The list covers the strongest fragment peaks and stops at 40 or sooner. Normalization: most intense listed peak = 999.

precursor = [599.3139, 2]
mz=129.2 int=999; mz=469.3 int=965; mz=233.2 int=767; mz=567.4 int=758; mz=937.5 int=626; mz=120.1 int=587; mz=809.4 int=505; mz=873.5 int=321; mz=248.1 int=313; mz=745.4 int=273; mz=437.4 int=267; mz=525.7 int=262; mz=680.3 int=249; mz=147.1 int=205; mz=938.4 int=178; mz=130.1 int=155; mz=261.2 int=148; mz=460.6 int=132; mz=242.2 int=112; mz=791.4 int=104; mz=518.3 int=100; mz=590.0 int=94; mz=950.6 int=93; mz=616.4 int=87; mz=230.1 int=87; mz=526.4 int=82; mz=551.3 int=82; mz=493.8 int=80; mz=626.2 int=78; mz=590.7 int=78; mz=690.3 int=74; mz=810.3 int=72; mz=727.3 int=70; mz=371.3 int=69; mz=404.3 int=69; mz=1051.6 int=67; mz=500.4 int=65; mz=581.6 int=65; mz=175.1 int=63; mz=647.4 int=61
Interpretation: no confident match
Measured neutral mass: 1196.613 Da

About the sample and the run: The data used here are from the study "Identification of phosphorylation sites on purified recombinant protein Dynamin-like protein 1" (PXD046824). Sample species: Homo sapiens. Recorded for this sample: material: purified recombinant Drp1 protein; extract: in-gel trypsin digest. The measurements were made on Orbitrap Fusion. Low-resolution MS/MS; allow 0.5 m/z on fragment masses.